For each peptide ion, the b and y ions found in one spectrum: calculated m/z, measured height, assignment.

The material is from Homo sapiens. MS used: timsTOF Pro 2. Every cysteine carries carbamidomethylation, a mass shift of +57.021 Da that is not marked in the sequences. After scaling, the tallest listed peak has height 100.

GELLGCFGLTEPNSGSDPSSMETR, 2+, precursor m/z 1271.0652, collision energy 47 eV
413.239 100 b4
536.250 26 y4
807.367 79 y7
922.393 83 y8
947.466 55 b9
1048.513 29 b10
1066.447 83 y10
1274.609 26 b12
1364.575 62 y13

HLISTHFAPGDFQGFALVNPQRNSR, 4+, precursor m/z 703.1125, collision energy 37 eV
251.150 48 b2
345.190 100 b6^2+
364.234 27 b3
418.724 30 b7^2+
454.243 46 b8^2+
532.295 27 y4
552.314 51 b5
577.823 29 y10^2+
588.793 84 b11^2+
651.357 82 y11^2+
679.868 69 y12^2+
689.373 61 b6
726.357 15 b13^2+
817.432 35 y14^2+
903.456 66 y16^2+
907.478 25 b8
951.982 93 y17^2+
987.501 28 y18^2+
1061.035 51 y19^2+
1061.553 65 b10
1075.545 27 b20^2+
1176.580 22 b11

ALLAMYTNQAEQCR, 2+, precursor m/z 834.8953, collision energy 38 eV
298.213 100 b3
335.150 85 y2
369.250 39 b4
463.208 52 y3
500.290 46 b5
592.251 72 y4
663.288 93 y5
663.353 43 b6
791.346 59 y6
905.389 84 y7
1006.437 34 y8
1006.503 54 b9
1077.540 38 b10
1169.500 74 y9
1300.541 34 y10
1334.641 34 b12
1371.578 62 y11
1484.662 74 y12

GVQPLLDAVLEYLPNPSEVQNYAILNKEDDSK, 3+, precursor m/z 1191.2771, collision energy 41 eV
285.156 42 b3
608.377 45 b6
794.441 49 b8
818.912 68 y14^2+
893.509 42 b9
1081.024 89 y19^2+
1132.584 96 y10
1135.636 53 b11
1137.566 19 y20^2+
1219.098 45 y21^2+
1283.619 57 y22^2+
1340.161 100 y23^2+
1389.695 81 y24^2+
1411.783 66 b13
1425.214 21 y25^2+
1482.727 66 y26^2+
1539.269 40 y27^2+
1644.338 40 y29^2+

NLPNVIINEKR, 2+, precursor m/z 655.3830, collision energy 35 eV
228.134 100 b2
303.214 31 y2
538.298 83 b5
546.299 38 y4
651.382 30 b6
659.383 82 y5
764.466 38 b7
772.468 95 y6
871.536 57 y7
985.579 48 y8
1082.632 48 y9

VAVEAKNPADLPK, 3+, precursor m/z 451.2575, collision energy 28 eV
244.166 57 y2
357.250 67 y3
441.756 46 y8^2+
472.277 100 y4
543.314 43 y5
591.330 20 y11^2+
640.366 22 y6
754.409 50 y7
882.504 44 y8
953.541 81 y9

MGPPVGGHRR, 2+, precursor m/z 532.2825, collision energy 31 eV
286.122 34 b3
383.175 41 b4
468.279 10 y3
482.243 22 b5
525.300 100 y4
539.265 38 b6
582.322 42 y5
596.286 10 b7
681.390 48 y6
778.443 43 y7
889.446 23 b9
932.517 51 y9

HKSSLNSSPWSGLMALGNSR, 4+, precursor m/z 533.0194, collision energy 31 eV
273.653 38 y5^2+
334.180 27 b6^2+
376.194 98 y3
421.212 60 b8^2+
433.215 100 y4
469.738 71 b9^2+
546.299 13 y5
596.301 17 y11^2+
606.294 85 b11^2+
617.337 73 y6
634.805 33 b12^2+
667.352 27 b6
748.377 24 y7
841.416 29 b8
877.438 28 b17^2+
938.469 12 b9
1268.602 12 b12

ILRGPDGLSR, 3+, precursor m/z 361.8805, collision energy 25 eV
262.151 56 y2
375.235 66 y3
383.277 100 b3
429.233 89 y8^2+
432.257 67 y4
485.775 80 y9^2+
547.283 34 y5
644.336 33 y6
652.378 35 b6
701.358 80 y7
709.399 56 b7

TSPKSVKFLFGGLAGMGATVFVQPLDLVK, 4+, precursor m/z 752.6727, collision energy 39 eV
246.181 100 y2
342.718 24 y6^2+
359.265 48 y3
406.747 39 y7^2+
474.292 19 y4
501.267 19 b5
529.816 21 y9^2+
587.376 18 y5
600.335 11 b6
625.351 17 b12^2+
681.893 20 b13^2+
684.429 40 y6
717.411 9 b14^2+
728.430 35 b7
745.922 37 b15^2+
787.934 24 y15^2+
811.442 42 b16^2+
812.488 16 y7
839.953 20 b17^2+
875.471 50 b18^2+
908.505 60 y18^2+
911.556 25 y8
925.995 8 b19^2+
988.583 38 b9
1058.625 17 y9
1135.651 24 b10
1157.693 17 y10
1192.672 35 b11
1258.741 35 y11
1433.815 24 b14
1490.837 9 b15

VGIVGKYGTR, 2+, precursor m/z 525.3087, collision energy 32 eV
276.167 62 y2
333.188 100 y3
624.346 27 y5
681.368 96 y6
780.436 62 y7

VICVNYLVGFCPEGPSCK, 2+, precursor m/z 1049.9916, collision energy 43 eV
213.160 42 b2
373.190 77 b3
472.259 60 b4
491.228 36 y4
548.250 96 y5
586.302 26 b5
749.365 35 b6
774.345 55 y7
862.449 100 b7
934.376 46 y8
961.518 54 b8
1081.444 28 y9
1138.466 60 y10
1165.607 81 b10
1237.534 51 y11
1325.638 13 b11
1350.618 37 y12
1513.681 13 y13
1627.724 17 y14

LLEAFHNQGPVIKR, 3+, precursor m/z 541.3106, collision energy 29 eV
335.224 41 y6^2+
413.216 59 b7^2+
416.298 58 y3
456.275 66 y8^2+
515.366 68 y4
524.804 96 y9^2+
598.338 59 y10^2+
612.419 11 y5
633.857 73 y11^2+
669.441 24 y6
698.378 100 y12^2+
724.406 11 b13^2+
754.920 56 y13^2+
797.499 11 y7
911.542 39 y8

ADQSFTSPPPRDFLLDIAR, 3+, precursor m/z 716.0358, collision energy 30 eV
246.156 32 y2
315.130 13 b3
359.240 44 y3
402.162 65 b4
474.267 10 y4
549.230 45 b5
587.351 29 y5
650.278 35 b6
650.302 25 b12^2+
656.872 64 y11^2+
700.435 9 y6
705.399 100 y12^2+
737.310 36 b7
748.915 73 y13^2+
799.438 69 y14^2+
847.504 19 y7
872.973 50 y15^2+
916.489 47 y16^2+
980.518 55 y17^2+